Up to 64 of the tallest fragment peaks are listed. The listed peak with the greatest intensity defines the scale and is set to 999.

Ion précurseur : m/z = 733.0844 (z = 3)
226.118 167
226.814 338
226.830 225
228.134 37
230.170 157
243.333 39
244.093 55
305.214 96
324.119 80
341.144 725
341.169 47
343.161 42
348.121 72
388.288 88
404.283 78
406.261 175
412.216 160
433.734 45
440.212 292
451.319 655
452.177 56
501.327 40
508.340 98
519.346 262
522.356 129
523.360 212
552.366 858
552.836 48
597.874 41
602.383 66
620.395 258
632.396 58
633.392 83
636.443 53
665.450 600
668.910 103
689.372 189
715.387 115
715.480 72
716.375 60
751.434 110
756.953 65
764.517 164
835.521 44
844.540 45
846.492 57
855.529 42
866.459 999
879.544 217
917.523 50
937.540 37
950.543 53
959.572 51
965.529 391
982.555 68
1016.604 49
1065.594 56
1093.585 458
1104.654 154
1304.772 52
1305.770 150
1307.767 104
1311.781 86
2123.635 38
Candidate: [+304.2071]-TITMDVQPQDVITK[+304.2071] (0.99)
Backbone bonds with an ion: 12 of 13
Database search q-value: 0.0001
Stretches of unproven order: P8-Q9
Peaks accounted for: {"QP internal": 226.118, "VQ internal": 228.134, "QD internal": 244.093, "whole tag": 305.214, "PQD internal": 341.144, "DVQ internal": 343.161, "TMD internal": 348.121, "b1": 406.261, "DVQP internal": 440.212, "y1": 451.319, "b2": 519.346, "y2": 552.366, "y7^2+": 552.836, "b3-H2O": 602.383, "b3": 620.395, "y3": 665.450, "b4": 751.434, "y4": 764.517, "b5": 866.459, "y5": 879.544, "b6": 965.529, "a7": 1065.594, "b7": 1093.585, "y7": 1104.654}

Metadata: The sample material stems from Bdellovibrio bacteriovorus HD100. Conditions of this sample: strain: HD100 and K-12 MG1655; material: cell pellet; genotype: wild type; medium: Ca/HEPES buffer. Protein digestion was performed with trypsin. Instrument: Orbitrap Fusion Lumos.